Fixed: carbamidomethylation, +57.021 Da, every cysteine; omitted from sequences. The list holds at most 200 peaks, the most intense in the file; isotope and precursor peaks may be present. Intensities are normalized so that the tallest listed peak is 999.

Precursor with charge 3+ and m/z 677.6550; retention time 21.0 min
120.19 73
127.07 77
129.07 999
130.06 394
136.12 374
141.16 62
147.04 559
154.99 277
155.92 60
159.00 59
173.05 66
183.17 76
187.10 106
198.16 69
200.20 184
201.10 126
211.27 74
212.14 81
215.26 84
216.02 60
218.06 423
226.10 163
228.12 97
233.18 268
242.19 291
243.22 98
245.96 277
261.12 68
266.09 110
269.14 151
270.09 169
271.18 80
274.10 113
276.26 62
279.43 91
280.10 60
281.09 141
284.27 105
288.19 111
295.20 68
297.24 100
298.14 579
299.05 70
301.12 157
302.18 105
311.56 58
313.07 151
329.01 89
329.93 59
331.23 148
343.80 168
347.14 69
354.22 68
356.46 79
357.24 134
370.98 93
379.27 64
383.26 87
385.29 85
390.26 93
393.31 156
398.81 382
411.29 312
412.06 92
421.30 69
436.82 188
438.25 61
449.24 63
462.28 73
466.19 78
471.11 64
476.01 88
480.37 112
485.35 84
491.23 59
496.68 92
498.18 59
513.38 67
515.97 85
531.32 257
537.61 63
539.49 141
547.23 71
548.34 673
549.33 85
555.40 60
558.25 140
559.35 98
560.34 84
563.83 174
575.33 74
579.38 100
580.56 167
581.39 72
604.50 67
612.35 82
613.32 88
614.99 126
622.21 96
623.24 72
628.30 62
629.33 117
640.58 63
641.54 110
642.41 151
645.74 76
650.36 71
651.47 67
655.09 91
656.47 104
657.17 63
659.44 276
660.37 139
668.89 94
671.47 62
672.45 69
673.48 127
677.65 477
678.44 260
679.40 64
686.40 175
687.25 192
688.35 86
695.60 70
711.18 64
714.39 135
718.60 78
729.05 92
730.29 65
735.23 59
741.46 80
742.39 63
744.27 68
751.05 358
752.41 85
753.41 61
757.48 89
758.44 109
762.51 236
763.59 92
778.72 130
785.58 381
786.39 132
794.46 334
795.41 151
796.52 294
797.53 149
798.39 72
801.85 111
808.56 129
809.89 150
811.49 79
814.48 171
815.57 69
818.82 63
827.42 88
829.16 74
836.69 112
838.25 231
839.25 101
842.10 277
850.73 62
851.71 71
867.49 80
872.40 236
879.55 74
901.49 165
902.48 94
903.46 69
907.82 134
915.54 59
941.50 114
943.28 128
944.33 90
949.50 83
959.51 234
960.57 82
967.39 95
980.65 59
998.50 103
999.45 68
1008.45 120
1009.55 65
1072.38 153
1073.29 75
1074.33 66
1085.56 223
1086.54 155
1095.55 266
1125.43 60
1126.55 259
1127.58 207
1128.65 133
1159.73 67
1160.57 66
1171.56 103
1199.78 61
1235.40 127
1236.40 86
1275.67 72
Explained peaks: y(1) at 147.04, y(2) at 218.06, y(3) at 331.23, y(5) at 531.32, y(6) at 659.44, y(7) at 796.52, y(7)++ at 398.81, y(8) at 959.51, y(8)++ at 480.37, y(10) at 1159.73, y(10)++ at 580.56, y(12)++ at 673.48, y(15)++ at 867.49, b(2) at 298.14, b(3) at 411.29, b(4) at 558.25, b(5) at 686.40, b(5)++ at 343.80, b(6) at 757.48, b(7) at 872.40, b(7)++ at 436.82, b(9) at 1072.38, b(10) at 1235.40, b(12)++ at 751.05, b(13)++ at 794.46, y(1)-H2O at 129.07, y(5)-H2O at 513.38, b(13)-H2O++ at 785.58, a(2) at 270.09, a(3) at 383.26, b(8) or b(16)++ at 943.28, imm(Y) at 136.12, y(6) isotope at 660.37, y(7) isotope at 797.53, y(8) isotope at 960.57, b(9) isotope at 1073.29, b(10) isotope at 1236.40
Best candidate: HCIM[+15.9949]QAN[+0.9840]AEYHQSILAK
Confidence in the match: medium, 70%
Other contenders: HCIM[+15.9949]Q[+0.9840]ANAEYHQSILAK (very low, 25%)
Positional isomers that this scan does not fully resolve.

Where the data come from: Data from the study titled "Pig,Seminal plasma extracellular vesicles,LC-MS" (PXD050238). Sample source (organism): Sus scrofa domesticus. Proteomics of seminal plasma extracellular vesicles from boars with extremely high or low sperm motility, to find protein biomarkers related to sperm motility. Twelve boars were studied, six per motility group. The sample: strain: Yorkshire; material: seminal plasma extracellular vesicles; extract: ultracentrifugation-isolated vesicles, urea lysis, FASP trypsin digest. For digestion, trypsin was used. Tandem mass spectra were obtained on Orbitrap Fusion by means of HCD fragmentation. The fragment scans are low resolution (about ±0.5 m/z).